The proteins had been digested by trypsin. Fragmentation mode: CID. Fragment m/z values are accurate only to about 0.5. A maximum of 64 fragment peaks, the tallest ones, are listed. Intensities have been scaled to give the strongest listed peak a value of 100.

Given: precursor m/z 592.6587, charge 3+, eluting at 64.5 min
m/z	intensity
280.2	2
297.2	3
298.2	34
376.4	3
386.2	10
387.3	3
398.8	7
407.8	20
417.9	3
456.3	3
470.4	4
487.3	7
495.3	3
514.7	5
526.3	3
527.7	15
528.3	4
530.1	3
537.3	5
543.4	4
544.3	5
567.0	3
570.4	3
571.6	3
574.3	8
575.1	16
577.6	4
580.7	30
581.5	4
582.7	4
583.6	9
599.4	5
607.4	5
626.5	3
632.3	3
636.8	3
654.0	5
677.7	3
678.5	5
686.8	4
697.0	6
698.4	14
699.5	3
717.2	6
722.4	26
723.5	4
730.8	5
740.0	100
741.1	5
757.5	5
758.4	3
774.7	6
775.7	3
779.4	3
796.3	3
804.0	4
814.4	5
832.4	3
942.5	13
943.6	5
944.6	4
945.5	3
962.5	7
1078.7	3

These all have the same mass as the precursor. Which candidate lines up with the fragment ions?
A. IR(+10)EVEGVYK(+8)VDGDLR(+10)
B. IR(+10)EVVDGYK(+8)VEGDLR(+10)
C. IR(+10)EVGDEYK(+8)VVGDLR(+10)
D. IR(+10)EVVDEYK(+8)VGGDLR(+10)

IR(+10)EVVDGYK(+8)VEGDLR(+10), candidate B. b and y ion matches: 8 for A, 16 for B, 8 for C and 11 for D.

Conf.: confident, 99%
Peak annotations: 740.0 b13++; 298.2 y2; 580.7 b10-H2O++ or b10-NH3++; 722.4 b6; 527.7 y9++; 698.4 y6; 942.5 b8; 943.6 b8 M+1; 599.4 y5; 654.0 b11++; 607.4 b5; 723.5 b6 M+1; 470.4 y4; 779.4 b7; 699.5 y6 M+1; 1078.7 b9